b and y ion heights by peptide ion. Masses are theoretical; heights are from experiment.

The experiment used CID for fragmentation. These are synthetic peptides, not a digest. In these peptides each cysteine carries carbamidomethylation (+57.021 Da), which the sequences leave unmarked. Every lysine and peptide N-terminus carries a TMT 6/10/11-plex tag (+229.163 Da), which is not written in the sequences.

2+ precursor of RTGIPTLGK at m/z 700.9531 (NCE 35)
(376.2757,170) "y1"
(377.7423,30) "b5 2+"
(386.2713,180) "b1"
(428.2661,20) "b6 2+"
(433.2972,290) "y2"
(484.8082,10) "b7 2+"
(487.3190,60) "b2"
(513.3189,40) "b8 2+"
(544.3405,80) "b3"
(546.3813,170) "y3"
(647.4290,70) "y4"
(657.4245,390) "b4"
(744.4817,999) "y5"
(754.4773,10) "b5"
(855.5250,50) "b6"
(857.5658,60) "y6"
(914.5872,190) "y7"
(968.6090,90) "b7"
(1015.6349,400) "y8"
(1025.6305,110) "b8"

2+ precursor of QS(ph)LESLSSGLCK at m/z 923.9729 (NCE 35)
(358.2288,219) "b1"
(376.2757,468) "y1"
(525.2272,125) "b2"
(536.3064,219) "y2"
(540.7997,437) "y8 2+"
(638.3112,62) "b3"
(649.3904,125) "y3"
(661.8630,62) "y10 2+"
(706.4119,312) "y4"
(745.3622,31) "y11 2+"
(767.3538,593) "b4"
(793.4440,406) "y5"
(854.3858,125) "b5"
(880.4760,999) "y6"
(967.4699,62) "b6"
(993.5601,250) "y7"
(1080.5920,749) "y8"
(1209.6346,500) "y9"
(1311.6395,94) "b10"
(1322.7188,531) "y10"
(1471.6702,94) "b11"
(1489.7170,94) "y11"

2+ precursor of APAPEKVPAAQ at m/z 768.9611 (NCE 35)
(301.2073,360) "b1"
(386.2034,190) "y4"
(398.2601,30) "b2"
(469.2972,180) "b3"
(485.2718,30) "y5"
(486.2898,10) "y7 2+"
(526.8289,170) "b6 2+"
(534.8162,170) "y8 2+"
(566.3500,30) "b4"
(570.3347,50) "y9 2+"
(576.3631,839) "b7 2+"
(618.8611,130) "y10 2+"
(624.8895,60) "b8 2+"
(660.4080,609) "b9 2+"
(695.9266,999) "b10 2+"
(842.5297,110) "y6"
(971.5723,10) "y7"
(1052.6505,90) "b6"
(1068.6251,230) "y8"
(1139.6622,20) "y9"
(1151.7189,270) "b7"
(1236.7150,549) "y10"

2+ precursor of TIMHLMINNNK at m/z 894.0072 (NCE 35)
(331.2179,230) "b1"
(376.2757,170) "y1"
(416.2479,140) "y5 2+"
(444.3019,460) "b2"
(490.3187,130) "y2"
(575.3424,619) "b3"
(592.3301,20) "b8 2+"
(604.3616,210) "y3"
(606.8397,70) "y8 2+"
(649.3516,20) "b9 2+"
(672.3599,30) "y9 2+"
(706.3730,30) "b10 2+"
(712.4014,849) "b4"
(718.4045,689) "y4"
(728.9019,90) "y10 2+"
(825.4854,789) "b5"
(831.4886,629) "y5"
(956.5259,519) "b6"
(962.5291,999) "y6"
(1069.6100,380) "b7"
(1075.6132,729) "y7"
(1183.6528,150) "b8"
(1212.6720,749) "y8"
(1297.6958,100) "b9"
(1343.7125,320) "y9"
(1411.7388,120) "b10"
(1456.7966,160) "y10"

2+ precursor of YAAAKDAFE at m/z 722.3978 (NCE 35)
(366.1660,10) "y3"
(393.2336,150) "b1"
(464.2707,160) "b2"
(482.3050,130) "b5 2+"
(490.7661,60) "y7 2+"
(535.3077,120) "b3"
(539.8185,999) "b6 2+"
(575.3370,270) "b7 2+"
(606.3448,70) "b4"
(648.8713,400) "b8 2+"
(838.4508,60) "y5"
(909.4879,100) "y6"
(963.6028,20) "b5"
(980.5250,120) "y7"
(1051.5621,180) "y8"